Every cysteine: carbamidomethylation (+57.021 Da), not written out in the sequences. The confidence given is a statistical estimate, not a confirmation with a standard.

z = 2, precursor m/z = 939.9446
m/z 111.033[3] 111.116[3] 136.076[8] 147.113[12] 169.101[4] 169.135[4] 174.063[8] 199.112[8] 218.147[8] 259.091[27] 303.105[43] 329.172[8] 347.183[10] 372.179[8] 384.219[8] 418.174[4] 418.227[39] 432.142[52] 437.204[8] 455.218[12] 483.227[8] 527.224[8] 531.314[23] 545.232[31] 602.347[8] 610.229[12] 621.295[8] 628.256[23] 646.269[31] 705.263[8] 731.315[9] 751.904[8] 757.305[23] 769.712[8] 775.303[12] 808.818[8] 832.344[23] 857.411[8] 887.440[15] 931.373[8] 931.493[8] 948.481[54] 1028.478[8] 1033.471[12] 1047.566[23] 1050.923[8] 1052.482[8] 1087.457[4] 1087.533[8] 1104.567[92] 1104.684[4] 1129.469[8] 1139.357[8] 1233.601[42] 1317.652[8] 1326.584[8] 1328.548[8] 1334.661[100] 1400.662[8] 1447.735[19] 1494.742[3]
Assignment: [Acetyl]-MEEITEGVNTMAIAEAK
Probability correct: 0.99
Mods: acetylation on the N-terminus
Chemical formula: C78H131N19O30S2
Theoretical neutral mass: 1877.8751 Da
Share of listed intensity explained: 73%
Bond coverage: 12 of 16
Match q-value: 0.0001
Protein: DNA/RNA-binding protein Alba-like protein (CEY00_Acc12557, A0A2R6QZP9)
Location: 1-17
Protein's organism: Actinidia chinensis
Residues the ladder does not order: M1-E2, N9-M11, A14-E15
Fragment ions: 147.11 is y1 | 218.15 is y2 | 418.23 is y4 | 531.31 is y5 | 602.35 is y6 | 948.48 is y9 | 1047.57 is y10 | 1104.57 is y11 | 1233.60 is y12 | 1334.66 is y13 | 1447.74 is y14 | 303.11 is b2 | 432.14 is b3 | 545.23 is b4 | 646.27 is b5 | 775.30 is b6 | 832.34 is b7 | 1087.53 is y11-NH3 | 1317.65 is y13-NH3 | 527.22 is b4-H2O | 628.26 is b5-H2O | 757.31 is b6-H2O | 1129.47 is b10-NH3 | 259.09 is internal EE | 418.17 is internal NTMA

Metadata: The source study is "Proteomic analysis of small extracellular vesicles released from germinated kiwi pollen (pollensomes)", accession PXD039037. Sample: Actinidia chinensis. Experimental condition: material: extracellular vesicles from pollen; treatment: germinated pollen; medium: germination medium (10% sucrose, boric acid, calcium nitrate). The digestion used trypsin. The experiment used TripleTOF 6600 as its mass spectrometer.